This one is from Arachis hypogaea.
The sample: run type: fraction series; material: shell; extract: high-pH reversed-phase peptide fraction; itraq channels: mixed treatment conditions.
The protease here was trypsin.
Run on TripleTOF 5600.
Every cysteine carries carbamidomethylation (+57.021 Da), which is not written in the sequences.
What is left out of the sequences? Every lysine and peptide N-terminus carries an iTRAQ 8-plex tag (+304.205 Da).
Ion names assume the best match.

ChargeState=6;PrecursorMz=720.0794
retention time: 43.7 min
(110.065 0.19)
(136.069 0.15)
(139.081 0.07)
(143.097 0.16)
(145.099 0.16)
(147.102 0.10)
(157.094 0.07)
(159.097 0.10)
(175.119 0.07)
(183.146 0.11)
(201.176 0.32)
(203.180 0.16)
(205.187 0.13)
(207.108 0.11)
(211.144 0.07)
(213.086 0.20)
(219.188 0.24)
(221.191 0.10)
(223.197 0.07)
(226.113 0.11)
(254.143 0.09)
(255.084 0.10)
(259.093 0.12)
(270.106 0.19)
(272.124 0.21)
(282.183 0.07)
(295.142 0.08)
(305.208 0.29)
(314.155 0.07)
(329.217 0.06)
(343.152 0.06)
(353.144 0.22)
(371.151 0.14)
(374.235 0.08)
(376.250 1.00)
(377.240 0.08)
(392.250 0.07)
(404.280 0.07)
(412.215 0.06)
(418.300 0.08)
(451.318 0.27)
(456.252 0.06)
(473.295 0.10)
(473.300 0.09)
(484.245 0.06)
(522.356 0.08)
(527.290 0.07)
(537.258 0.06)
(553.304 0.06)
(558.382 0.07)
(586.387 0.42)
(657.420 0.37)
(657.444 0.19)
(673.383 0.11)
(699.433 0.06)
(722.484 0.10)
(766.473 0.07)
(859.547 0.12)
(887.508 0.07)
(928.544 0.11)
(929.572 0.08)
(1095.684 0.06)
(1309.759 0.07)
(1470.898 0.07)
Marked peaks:
- y1, 451.318
- y2, 522.356
- y4, 722.484
- y5, 859.547
- b1, 376.250
- b2, 473.300
- b3, 586.387
- b4, 657.420
- b7, 928.544
- a3, 558.382
- int(VGD), 272.124
- int(PIA), 282.183
Candidate: APIAVGDVIPDGTLAFLDNDNKPQSVSIHSLAK 90%
Modified residues: only the fixed ones | Elemental formula: C172[13C]21H316N49[15N]3O58 | Calculated monoisotopic mass: 4314.3992 Da | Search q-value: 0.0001